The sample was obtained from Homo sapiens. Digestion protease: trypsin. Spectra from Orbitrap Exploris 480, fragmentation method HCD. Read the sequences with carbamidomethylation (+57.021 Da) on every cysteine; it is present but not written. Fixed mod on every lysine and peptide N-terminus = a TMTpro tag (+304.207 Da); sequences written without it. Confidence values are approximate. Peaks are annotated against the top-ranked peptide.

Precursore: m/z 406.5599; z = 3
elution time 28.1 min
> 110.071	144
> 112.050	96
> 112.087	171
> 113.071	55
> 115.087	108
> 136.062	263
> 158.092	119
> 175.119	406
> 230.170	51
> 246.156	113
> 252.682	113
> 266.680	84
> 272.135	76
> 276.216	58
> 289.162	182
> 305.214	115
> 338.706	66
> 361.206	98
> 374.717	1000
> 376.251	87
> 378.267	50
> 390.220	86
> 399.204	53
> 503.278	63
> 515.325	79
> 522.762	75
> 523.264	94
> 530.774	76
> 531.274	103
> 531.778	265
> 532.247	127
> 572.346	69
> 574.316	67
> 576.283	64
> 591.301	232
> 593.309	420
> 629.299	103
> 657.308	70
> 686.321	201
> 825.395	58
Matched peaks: y1 at 175.119; y2 at 289.162; y5 at 532.247; y6 at 629.299; y7 at 686.321; b1 at 376.251; b2 2+ at 266.680; y1-NH3 at 158.092; y2-NH3 at 272.135; y8-NH3 at 825.395; b2-NH3 at 515.325; b3-NH3 at 572.346; Imm-R-NH3 at 112.087; cleaved tag at 305.214
Candidate peptides:
1) ARGPGGENR (high)
Mods: only the fixed ones | Precursor error: -1.5 ppm | Share of listed intensity explained: 33% | Backbone bonds with an ion: 6 of 8 | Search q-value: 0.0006 | From protein: Proline-rich basic protein 1 (PROB1, E7EW31) | Position in protein: 753-761 | Residues the ladder does not order: G5-E7